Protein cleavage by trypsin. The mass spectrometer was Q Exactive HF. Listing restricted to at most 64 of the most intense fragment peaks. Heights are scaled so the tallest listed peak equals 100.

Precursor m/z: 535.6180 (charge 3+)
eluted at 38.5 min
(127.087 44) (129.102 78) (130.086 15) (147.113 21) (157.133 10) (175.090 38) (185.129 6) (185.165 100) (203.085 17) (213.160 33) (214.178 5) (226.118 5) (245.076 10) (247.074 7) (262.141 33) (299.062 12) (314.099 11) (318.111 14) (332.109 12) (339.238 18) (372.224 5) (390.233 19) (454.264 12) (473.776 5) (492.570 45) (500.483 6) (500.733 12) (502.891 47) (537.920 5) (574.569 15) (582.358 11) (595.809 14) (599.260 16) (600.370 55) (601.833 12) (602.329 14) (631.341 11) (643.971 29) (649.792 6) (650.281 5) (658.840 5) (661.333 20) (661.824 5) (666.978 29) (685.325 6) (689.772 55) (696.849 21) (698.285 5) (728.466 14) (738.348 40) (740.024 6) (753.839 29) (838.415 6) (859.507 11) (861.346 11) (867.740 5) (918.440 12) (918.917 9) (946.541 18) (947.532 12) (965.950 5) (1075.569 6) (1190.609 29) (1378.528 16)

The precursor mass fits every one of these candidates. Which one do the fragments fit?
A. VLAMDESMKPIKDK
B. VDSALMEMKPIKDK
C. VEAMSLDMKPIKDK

A = VLAMDESMKPIKDK.

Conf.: 0.99
Fragment matches: [(147.11, "y1"), (262.14, "y2"), (390.23, "y3"), (600.37, "y5"), (728.47, "y6"), (859.51, "y7"), (946.54, "y8"), (473.78, "y8++"), (1075.57, "y9"), (1190.61, "y10"), (595.81, "y10++"), (661.33, "y11++"), (696.85, "y12++"), (213.16, "b2"), (129.10, "y1-H2O"), (130.09, "y1-NH3"), (372.22, "y3-H2O"), (582.36, "y5-H2O"), (185.17, "a2"), (314.10, "int(DES-H2O)"), (318.11, "int(AMD)"), (332.11, "int(DES)"), (339.24, "int(KPI)"), (454.26, "int(PIKD)")]